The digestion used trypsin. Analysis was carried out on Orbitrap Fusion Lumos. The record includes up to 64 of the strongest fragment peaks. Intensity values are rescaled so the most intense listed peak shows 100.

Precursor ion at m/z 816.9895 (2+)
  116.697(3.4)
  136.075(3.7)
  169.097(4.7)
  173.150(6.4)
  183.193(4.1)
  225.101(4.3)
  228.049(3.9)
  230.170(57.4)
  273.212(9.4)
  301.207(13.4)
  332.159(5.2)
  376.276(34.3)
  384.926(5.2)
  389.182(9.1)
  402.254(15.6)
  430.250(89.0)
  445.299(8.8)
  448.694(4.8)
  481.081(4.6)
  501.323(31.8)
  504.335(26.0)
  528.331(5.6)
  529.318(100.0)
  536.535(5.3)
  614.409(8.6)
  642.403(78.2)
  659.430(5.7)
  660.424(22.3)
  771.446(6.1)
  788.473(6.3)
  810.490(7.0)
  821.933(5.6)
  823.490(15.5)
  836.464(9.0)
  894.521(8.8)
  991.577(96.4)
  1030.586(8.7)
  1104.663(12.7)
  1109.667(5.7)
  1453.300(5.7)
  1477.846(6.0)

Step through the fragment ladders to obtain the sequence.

A neutral mass of 1631.964 Da follows from the precursor at m/z 816.9895 with charge 2+.

Starting from water plus a proton (19.018), the y series reads from the C-terminus:
y1 376.276: +357.258 = K(+229.16)
y2 504.335: +128.059 = Q
y ion 660.424: +156.089 = maybe R, or G + V; order not shown
y ion 823.490: +163.066 = Y
y ion 894.521: +71.031 = A
y ion 991.577: +97.056 = P
y ion 1104.663: +113.086 = L/I
From the last y ion to the whole peptide (MH+): 528.31 = maybe L/I + W, after taking off the terminal +229.16; order not shown

Series: b; read from: N-terminus; start: a proton (1.007):
b1 301.207: +300.200 = A with the terminal +229.16
b2 430.250: +129.043 = E
b3 529.318: +99.068 = V
b4 642.403: +113.085 = L/I
b6 810.490: +168.087 = maybe A + P; order not shown
b8 1030.586: +220.096 = maybe G + Y; order not shown
From the final b ion to the whole peptide (MH+ minus water): 584.38 = an open gap

Joining the ladders at b 1030.586 and y 660.424: 57.03 = G
Joining the ladders at b 1030.586 and y 504.335: 99.06 = V

(+229.16)-AEVIPAYGVQK(+229.16) is the matched peptide, and its calculated mass is 1631.965 Da. Note that the steps do not separate L from I.

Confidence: very high
Fragment assignments:
529.32,b(3)
991.58,y(7)
430.25,b(2)
642.40,b(4)
230.17,intact tag
376.28,y(1)
501.32,a(3)
504.34,y(2)
660.42,y(4)
402.25,a(2)
823.49,y(5)
301.21,b(1)
1104.66,y(8)
273.21,a(1)
389.18,internal PAYG
894.52,y(6)
1030.59,b(8)
614.41,a(4)
810.49,b(6)
332.16,internal PAY
169.10,internal PA
136.08,Y immonium